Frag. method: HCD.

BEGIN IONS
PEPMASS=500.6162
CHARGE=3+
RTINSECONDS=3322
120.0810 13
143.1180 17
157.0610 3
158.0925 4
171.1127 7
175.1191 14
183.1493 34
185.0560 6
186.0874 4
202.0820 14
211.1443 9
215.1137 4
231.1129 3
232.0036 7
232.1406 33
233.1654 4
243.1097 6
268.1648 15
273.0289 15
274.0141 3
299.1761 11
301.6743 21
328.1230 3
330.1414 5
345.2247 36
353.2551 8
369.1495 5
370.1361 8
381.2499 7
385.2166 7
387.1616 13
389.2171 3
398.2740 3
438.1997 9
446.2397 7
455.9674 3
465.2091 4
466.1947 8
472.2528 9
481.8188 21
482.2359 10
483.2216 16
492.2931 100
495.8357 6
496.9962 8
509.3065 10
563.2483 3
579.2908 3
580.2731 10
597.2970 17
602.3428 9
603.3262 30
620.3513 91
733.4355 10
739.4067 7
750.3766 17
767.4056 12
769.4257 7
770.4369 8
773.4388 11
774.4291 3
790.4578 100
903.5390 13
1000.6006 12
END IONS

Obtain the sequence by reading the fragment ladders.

The precursor has m/z 500.6162 and charge 3+, which gives a neutral mass of 1498.827 Da.

Reading the y ions from the C-terminus, with water plus a proton (19.018) as the start:
y1 175.1191: +156.1013 = R
y2 232.1406: +57.0215 = G
y3 345.2247: +113.0841 = L/I
y4 492.2931: +147.0684 = F
y5 620.3513: +128.0582 = Q
y6 733.4355: +113.0842 = L/I
y7 790.4578: +57.0223 = G
y8 903.5390: +113.0812 = L/I
y9 1000.6006: +97.0616 = P
Step from the last y ion to MH+: 499.23 = residues left unassigned

b ladder (N-terminus first), start = proton (1.007):
b2 202.0820: +201.0747 = a gap that could be N + S
b3 330.1414: +128.0594 = Q
b4 387.1616: +57.0202 = G
b6 597.2970: +210.1354 = a gap that could be L/I + P
b8 767.4056: +170.1086 = a gap that could be A + V, or G + L/I

Joining the ladders at b 387.1616 and y 1000.6006: 113.08 = L/I

What the steps support is (201.0747 Da)QGLPLGLQFLGR; they leave the rest open. I and L are not distinguished.

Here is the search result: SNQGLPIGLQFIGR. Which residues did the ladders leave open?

SN weighs 201.075, for the gap of 201.0747.
Whole peptide: calculated 1498.826 Da, measured 1498.827.

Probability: 0.99
Fragment ions: {"imm F": 120.0810, "internal-GL-28": 143.1180, "y1-17": 158.0925, "internal-GL": 171.1127, "y1": 175.1191, "internal-LP-28": 183.1493, "b2-17": 185.0560, "internal-QG": 186.0874, "b2": 202.0820, "internal-LP": 211.1443, "y2-17": 215.1137, "y2": 232.1406, "internal-NQ": 243.1097, "internal-GLP": 268.1648, "b3": 330.1414, "y3": 345.2247, "b4-18": 369.1495, "b4-17": 370.1361, "internal-GLPI": 381.2499, "b4": 387.1616, "internal-LQF": 389.2171, "internal-GLQF": 446.2397, "b5-18": 482.2359, "b5-17": 483.2216, "y4": 492.2931, "internal-PIGLQ": 509.3065, "b6-18": 579.2908, "b6-17": 580.2731, "b6": 597.2970, "y5-17": 603.3262, "y5": 620.3513, "y6": 733.4355, "a8": 739.4067, "b8-17": 750.3766, "b8": 767.4056, "y7": 790.4578, "y8": 903.5390, "y9": 1000.6006}